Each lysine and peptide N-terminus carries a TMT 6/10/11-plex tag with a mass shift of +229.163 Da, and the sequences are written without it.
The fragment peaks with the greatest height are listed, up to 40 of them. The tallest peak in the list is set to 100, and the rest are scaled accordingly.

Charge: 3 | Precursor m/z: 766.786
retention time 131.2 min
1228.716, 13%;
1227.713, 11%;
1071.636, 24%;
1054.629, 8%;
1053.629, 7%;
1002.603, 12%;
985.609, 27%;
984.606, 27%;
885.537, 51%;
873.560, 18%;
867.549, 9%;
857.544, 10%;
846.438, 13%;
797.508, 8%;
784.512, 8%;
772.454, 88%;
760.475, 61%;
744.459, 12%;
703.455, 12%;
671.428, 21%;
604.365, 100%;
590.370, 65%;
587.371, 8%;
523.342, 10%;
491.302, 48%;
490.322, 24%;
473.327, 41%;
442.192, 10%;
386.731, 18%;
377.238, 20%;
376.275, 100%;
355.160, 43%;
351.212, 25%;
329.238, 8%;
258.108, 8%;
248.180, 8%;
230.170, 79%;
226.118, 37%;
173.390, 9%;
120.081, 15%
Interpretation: FINPAIVSPQELGIVDK (99%)
Mods: only the fixed ones
Bond coverage: 14 of 16
Measured neutral mass: 2297.336 Da
Annotated peaks:
120.081 Imm-F
226.118 internal-PQ
230.170 whole tag
258.108 internal-QE
355.160 internal-PQE
376.275 y1
377.238 b1
442.192 internal-SPQE
490.322 b2
491.302 y2
590.370 y3
604.365 b3
703.455 y4
744.459 a5
760.475 y5
772.454 b5
857.544 a6
873.560 y6
885.537 b6
984.606 b7
985.609 b7 isotope
1002.603 y7
1053.629 b8-H2O
1054.629 b8-H2O isotope
1071.636 b8
1227.713 y9
1228.716 y9 isotope

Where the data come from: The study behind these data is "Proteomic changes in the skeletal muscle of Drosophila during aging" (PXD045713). The sample under study is from Drosophila melanogaster. Sample conditions: run type: fraction series; strain: w1118; material: thorax (skeletal muscle), male; mixed conditions: age 1 week and 8 weeks; fraction: 7. The protease here was trypsin. Mass spectrometer Orbitrap Fusion, fragmentation HCD.